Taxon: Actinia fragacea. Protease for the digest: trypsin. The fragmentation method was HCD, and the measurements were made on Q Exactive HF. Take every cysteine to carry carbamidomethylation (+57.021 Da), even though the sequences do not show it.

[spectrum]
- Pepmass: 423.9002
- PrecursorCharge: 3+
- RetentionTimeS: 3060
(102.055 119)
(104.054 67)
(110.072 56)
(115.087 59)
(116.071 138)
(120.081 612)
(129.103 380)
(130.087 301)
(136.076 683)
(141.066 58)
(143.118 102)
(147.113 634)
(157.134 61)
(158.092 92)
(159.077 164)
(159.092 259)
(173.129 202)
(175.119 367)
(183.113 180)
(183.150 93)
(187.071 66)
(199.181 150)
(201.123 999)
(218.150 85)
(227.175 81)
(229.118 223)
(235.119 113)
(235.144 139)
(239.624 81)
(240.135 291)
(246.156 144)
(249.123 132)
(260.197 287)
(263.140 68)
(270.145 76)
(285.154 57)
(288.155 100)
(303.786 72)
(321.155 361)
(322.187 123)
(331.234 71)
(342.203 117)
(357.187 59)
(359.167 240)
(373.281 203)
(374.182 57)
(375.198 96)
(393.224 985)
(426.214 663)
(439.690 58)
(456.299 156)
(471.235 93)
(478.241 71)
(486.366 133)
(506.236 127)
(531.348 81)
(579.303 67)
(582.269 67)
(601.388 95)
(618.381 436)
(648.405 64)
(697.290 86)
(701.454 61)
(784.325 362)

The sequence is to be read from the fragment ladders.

The uncharged mass of the precursor at m/z 423.9002 (3+) is 1268.679 Da.

In the y series, reading runs from the C-terminus and begins at water plus a proton (19.018):
y1 147.113: +128.095 = K
y2 260.197: +113.084 = L/I
y3 373.281: +113.084 = L/I
y4 486.366: +113.085 = L/I
y5 601.388: +115.022 = D
From: last y ion; to: whole peptide (MH+); difference: 668.30 = a gap of unknown composition

b series, read from the N-terminus, beginning at a proton (1.007):
b 359.167: +358.160 = a gap of unknown composition
b 506.236: +147.069 = F
b 784.325: +278.089 = a mass that would fit D + Y, or F + M, or M + M(+15.99)

Across the two ladders, b 506.236 to the complement of y 601.388: 163.07 = Y

These steps get as far as [gap 358.160]FYDLLLK, leaving the gaps open. Any L could be I.

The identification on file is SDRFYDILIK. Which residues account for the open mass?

- SDR: calculated 358.160, observed 358.160
The peptide's calculated mass is 1268.676 Da.

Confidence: secure, 99%
Fragment matches: 120.081 -> immonium F, 129.103 -> y1-H2O, 130.087 -> y1-NH3, 136.076 -> immonium Y, 147.113 -> y1, 260.197 -> y2, 342.203 -> int(DIL), 359.167 -> b3, 373.281 -> y3, 478.241 -> a4, 486.366 -> y4, 506.236 -> b4, 582.269 -> int(DRFY), 601.388 -> y5, 784.325 -> b6